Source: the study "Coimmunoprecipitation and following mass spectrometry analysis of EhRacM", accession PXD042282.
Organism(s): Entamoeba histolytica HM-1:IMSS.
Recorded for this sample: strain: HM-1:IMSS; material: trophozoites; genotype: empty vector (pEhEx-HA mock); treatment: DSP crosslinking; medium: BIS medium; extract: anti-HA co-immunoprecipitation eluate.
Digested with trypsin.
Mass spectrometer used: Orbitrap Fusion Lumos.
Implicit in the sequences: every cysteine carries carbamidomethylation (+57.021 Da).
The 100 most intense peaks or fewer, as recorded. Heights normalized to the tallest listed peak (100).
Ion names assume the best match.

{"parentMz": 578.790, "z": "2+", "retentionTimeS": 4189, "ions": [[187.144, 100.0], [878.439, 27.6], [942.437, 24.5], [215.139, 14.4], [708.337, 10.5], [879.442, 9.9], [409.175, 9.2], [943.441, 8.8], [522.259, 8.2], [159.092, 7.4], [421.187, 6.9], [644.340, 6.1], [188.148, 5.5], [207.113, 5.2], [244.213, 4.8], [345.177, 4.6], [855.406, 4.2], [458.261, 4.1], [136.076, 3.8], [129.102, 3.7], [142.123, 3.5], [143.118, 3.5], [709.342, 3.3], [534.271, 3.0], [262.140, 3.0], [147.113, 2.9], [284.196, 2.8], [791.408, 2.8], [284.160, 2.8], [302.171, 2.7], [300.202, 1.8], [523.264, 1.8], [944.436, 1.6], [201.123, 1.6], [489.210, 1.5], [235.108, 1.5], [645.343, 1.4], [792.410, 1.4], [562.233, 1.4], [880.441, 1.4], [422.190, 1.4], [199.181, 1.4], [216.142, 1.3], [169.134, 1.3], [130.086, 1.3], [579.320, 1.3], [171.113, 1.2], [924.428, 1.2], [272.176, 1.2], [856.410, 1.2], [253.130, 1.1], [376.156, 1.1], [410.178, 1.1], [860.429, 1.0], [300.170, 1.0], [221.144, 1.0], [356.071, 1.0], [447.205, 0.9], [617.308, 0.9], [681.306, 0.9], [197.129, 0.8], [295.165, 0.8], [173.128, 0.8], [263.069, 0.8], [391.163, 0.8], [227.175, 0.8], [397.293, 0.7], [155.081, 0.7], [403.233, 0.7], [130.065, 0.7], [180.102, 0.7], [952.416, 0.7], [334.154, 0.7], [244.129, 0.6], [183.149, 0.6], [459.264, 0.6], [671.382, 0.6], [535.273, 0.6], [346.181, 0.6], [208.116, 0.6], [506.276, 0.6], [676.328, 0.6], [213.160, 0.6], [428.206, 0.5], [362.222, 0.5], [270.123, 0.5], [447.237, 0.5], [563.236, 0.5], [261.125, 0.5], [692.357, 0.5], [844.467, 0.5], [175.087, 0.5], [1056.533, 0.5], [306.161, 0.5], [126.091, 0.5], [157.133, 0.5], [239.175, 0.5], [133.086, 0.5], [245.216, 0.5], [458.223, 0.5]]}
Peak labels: 147.11 [y1 +K] | 262.14 [y2 +D] | 409.18 [y3 +M[+15.9949]] | 522.26 [y4 +L] | 708.34 [y5 +W] | 855.41 [y6 +F] | 428.21 [y6²⁺] | 942.44 [y7 +S] | 215.14 [b2 +TI] | 302.17 [b3 +S] | 129.10 [y1-H2O] | 130.09 [y1-NH3] | 244.13 [y2-H2O] | 345.18 [y3-CH4SO] | 391.16 [y3-H2O] | 458.26 [y4-CH4SO] | 644.34 [y5-CH4SO] | 791.41 [y6-CH4SO] | 878.44 [y7-CH4SO] | 924.43 [y7-H2O] | 197.13 [b2-H2O] | 284.16 [b3-H2O] | 617.31 [b5-H2O] | 187.14 [a2] | 173.13 [int IS-CO] | 201.12 [int IS] | 207.11 [int SF-CO] | 235.11 [int SF] | 261.13 [int LM[+15.9949]] | 263.07 [int M[+15.9949]D] | 272.18 [int WL-CO] | 300.17 [int WL] | 306.16 [int FW-CO] | 334.15 [int FW] | 376.16 [int LM[+15.9949]D] | 421.19 [int SFW] | 447.21 [int WLM[+15.9949]] | 447.24 [int FWL] | 534.27 [int ISFW] | 562.23 [int WLM[+15.9949]D] | 159.09 [immonium W] | 188.15 [a2 M+1] | 208.12 [int SF-CO M+1] | 216.14 [b2 M+1] | 346.18 [y3-CH4SO M+1] | 410.18 [y3 M+1] | 422.19 [int SFW M+1] | 459.26 [y4-CH4SO M+1] | 523.26 [y4 M+1] | 535.27 [int ISFW M+1] | 563.24 [int WLM[+15.9949]D M+1] | 645.34 [y5-CH4SO M+1] | 709.34 [y5 M+1] | 792.41 [y6-CH4SO M+1] | 856.41 [y6 M+1] | 879.44 [y7-CH4SO M+1] | 880.44 [y7-CH4SO M+2] | 943.44 [y7 M+1] | 944.44 [y7 M+2]
Best hit: TISFWLM[+15.9949]DK, probability 99%
PTMs: oxidation on M7 | Matched intensity: 87% | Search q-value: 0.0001 | Observed mass: 1155.565 Da | Order taken from the database: T1-I2